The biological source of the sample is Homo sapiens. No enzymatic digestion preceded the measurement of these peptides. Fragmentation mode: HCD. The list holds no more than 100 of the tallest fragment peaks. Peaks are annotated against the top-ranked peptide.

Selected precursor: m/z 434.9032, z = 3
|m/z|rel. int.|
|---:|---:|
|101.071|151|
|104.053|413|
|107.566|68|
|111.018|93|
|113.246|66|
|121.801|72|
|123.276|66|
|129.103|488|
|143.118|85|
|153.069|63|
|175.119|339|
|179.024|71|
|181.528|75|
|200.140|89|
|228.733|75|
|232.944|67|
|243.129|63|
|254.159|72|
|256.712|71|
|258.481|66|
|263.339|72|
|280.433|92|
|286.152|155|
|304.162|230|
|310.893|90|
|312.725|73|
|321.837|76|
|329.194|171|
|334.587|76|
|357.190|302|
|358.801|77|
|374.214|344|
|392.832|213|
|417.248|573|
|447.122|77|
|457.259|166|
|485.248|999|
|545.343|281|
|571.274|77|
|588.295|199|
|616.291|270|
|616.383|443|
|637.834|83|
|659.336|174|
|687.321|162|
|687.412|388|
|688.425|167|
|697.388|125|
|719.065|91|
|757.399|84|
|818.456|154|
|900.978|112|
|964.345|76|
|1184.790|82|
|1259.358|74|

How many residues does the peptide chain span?
The peptide is 11 residues long.

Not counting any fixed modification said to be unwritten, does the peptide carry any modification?
No.

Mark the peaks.
  175.119 y1
  304.162 y2
  417.248 y3
  545.343 y4
  616.383 y5
  687.412 y6
  818.456 y7
  286.152 b2
  357.190 b3
  485.248 b4
  243.129 b4(2+)
  616.291 b5
  687.321 b6
  329.194 a3
  588.295 a5
  659.336 a6
  200.140 internal AK
  101.071 Imm-Q
  104.053 Imm-M

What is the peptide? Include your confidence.
REAQMAAKLER
Chance of being right: 0.99
Runners-up: none

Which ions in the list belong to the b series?
b2, b3, b4, b5 and b6.

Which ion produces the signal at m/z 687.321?
mz=687.321; ion=b6; description=the first 6 residues (REAQMA), charge 1+

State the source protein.
Stathmin (STMN1, P16949), residues 112 to 122.

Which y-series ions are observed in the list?
y1, y2, y3, y4, y5, y6 and y7.